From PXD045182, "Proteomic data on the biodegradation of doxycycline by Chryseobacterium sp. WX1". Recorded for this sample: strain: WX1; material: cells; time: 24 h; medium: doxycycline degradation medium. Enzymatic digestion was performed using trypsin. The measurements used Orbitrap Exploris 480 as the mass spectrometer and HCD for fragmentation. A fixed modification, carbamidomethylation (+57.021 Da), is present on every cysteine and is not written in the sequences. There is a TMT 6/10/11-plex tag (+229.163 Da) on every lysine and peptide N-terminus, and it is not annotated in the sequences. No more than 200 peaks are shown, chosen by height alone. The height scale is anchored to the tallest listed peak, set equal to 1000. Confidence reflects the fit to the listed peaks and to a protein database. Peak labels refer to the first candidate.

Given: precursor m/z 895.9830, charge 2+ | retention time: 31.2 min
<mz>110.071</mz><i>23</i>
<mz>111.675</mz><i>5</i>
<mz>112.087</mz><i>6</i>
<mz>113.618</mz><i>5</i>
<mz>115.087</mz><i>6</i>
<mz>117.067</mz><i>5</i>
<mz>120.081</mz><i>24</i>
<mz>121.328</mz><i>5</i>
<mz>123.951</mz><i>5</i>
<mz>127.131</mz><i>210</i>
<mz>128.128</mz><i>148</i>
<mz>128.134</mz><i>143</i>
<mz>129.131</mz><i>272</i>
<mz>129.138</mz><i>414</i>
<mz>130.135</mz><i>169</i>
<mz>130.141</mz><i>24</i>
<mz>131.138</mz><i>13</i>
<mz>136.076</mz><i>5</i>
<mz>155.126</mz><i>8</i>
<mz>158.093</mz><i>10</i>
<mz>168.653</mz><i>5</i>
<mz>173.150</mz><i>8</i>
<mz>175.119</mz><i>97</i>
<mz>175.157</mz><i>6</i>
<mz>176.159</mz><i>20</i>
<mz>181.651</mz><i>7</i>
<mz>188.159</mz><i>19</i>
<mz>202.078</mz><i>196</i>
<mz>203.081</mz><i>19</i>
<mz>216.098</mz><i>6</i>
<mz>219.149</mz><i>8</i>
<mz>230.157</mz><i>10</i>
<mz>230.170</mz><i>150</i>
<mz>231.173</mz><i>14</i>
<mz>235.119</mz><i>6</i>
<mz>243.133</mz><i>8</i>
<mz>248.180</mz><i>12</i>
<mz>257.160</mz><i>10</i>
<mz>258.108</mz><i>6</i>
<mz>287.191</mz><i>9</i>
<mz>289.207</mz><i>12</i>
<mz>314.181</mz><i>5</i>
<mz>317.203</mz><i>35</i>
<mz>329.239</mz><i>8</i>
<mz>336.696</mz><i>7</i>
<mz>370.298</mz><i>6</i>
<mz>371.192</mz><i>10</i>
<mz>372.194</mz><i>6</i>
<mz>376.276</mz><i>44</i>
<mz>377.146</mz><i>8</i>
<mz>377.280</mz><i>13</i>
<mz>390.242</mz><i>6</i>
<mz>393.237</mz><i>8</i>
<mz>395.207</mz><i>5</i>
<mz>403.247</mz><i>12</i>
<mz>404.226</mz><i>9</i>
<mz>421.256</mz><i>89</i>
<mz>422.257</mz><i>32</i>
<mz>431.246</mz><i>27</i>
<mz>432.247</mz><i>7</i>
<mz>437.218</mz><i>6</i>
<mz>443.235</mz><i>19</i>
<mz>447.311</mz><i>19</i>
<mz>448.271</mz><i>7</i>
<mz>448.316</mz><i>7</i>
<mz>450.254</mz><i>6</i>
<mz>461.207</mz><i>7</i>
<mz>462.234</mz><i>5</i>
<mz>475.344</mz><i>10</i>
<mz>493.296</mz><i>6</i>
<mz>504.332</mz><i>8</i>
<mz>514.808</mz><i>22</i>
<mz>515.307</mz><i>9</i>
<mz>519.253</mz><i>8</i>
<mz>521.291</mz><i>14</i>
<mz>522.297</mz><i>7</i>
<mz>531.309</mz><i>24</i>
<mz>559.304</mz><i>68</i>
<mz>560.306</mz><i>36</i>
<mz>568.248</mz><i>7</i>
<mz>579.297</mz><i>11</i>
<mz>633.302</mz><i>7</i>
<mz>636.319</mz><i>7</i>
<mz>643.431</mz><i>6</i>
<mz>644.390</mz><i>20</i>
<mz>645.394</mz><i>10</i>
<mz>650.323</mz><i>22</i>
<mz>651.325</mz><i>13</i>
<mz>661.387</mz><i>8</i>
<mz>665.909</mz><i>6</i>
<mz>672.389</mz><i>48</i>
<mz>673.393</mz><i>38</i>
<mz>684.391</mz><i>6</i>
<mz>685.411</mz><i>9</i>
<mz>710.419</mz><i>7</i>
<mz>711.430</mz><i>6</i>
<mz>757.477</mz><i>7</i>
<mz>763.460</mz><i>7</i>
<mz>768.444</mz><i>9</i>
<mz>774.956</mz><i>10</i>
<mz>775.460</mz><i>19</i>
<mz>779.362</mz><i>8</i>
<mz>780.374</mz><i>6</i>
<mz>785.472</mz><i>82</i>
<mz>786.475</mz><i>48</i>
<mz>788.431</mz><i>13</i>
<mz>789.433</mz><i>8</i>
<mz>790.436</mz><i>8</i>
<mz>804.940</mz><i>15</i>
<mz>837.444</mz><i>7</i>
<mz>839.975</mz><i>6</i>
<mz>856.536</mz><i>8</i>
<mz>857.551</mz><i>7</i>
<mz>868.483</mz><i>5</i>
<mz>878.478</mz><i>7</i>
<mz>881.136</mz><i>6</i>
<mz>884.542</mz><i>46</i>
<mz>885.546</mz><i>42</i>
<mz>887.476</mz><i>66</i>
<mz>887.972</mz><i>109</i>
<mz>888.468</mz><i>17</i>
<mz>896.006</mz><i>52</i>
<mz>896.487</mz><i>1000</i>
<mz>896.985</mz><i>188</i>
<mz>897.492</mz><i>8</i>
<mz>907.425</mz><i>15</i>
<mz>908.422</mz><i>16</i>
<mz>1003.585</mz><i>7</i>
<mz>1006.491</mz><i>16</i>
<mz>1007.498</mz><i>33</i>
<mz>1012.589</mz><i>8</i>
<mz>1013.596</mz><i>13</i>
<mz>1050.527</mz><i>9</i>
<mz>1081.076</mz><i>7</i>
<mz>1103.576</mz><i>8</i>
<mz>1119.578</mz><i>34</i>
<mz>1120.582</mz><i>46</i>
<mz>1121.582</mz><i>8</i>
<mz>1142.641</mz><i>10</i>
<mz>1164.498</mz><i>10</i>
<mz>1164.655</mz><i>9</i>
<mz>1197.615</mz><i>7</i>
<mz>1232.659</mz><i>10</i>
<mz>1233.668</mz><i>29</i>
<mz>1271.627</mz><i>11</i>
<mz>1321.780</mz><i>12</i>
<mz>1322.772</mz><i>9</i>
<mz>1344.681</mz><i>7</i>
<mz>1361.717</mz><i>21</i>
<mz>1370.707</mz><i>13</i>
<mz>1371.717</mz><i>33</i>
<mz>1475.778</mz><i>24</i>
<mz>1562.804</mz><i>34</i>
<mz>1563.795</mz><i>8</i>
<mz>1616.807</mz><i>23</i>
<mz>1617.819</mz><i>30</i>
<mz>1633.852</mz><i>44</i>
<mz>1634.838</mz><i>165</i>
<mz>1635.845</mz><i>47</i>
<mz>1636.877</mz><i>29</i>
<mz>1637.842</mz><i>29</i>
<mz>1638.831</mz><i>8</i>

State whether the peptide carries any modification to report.
No, none.

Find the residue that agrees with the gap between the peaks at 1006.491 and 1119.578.
It works out to 113.087, which fits leucine or isoleucine (L/I) (residue mass 113.084).

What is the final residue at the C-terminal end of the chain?
R (arginine).

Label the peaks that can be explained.
175.119 y1+ | 421.256 y3+ | 650.323 y5+ | 779.362 y6+ | 907.425 y7+ | 1006.491 y8+ | 1119.578 y9+ | 1232.659 y10+ | 317.203 b1+ | 431.246 b2+ | 559.304 b3+ | 672.389 b4+ | 785.472 b5+ | 884.542 b6+ | 1012.589 b7+ | 1370.707 b10+ | 158.093 y1-NH3+ | 257.160 y2-NH3+ | 404.226 y3-NH3+ | 519.253 y4-NH3+ | 633.302 y5-NH3+ | 768.444 b5-NH3+ | 289.207 a1+ | 403.247 a2+ | 531.309 a3+ | 644.390 a4+ | 757.477 a5+ | 887.476 precursor-NH3++ | 377.146 NDF internal | 112.087 immonium R-NH3 | 120.081 immonium F | 230.170 tag ion | 127.131 reporter | 128.128 reporter | 128.134 reporter | 129.131 reporter | 129.138 reporter | 130.135 reporter | 130.141 reporter | 131.138 reporter | 231.173 tag ion 13C | 422.257 y3+ 13C | 432.247 b2+ 13C | 560.306 b3+ 13C | 645.394 a4+ 13C | 651.325 y5+ 13C | 673.393 b4+ 13C | 786.475 b5+ 13C | 885.546 b6+ 13C | 887.972 precursor-NH3++ 13C | 888.468 precursor-NH3++ 13C2 | 908.422 y7+ 13C | 1120.582 y9+ 13C | 1121.582 y9+ 13C2

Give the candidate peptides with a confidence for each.
  SNQILVQENDFVR [99%]

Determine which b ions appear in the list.
b1, b2, b3, b4, b5, b6, b7 and b10.

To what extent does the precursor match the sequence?
Taking 895.9836 as the calculated m/z, the error equals -0.6 ppm.

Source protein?
DNA-directed RNA polymerase subunit beta' (rpoC, A0A1Z3W9B4, Chryseobacterium indologenes), residues 1192 to 1204 (shared; other genes: 1).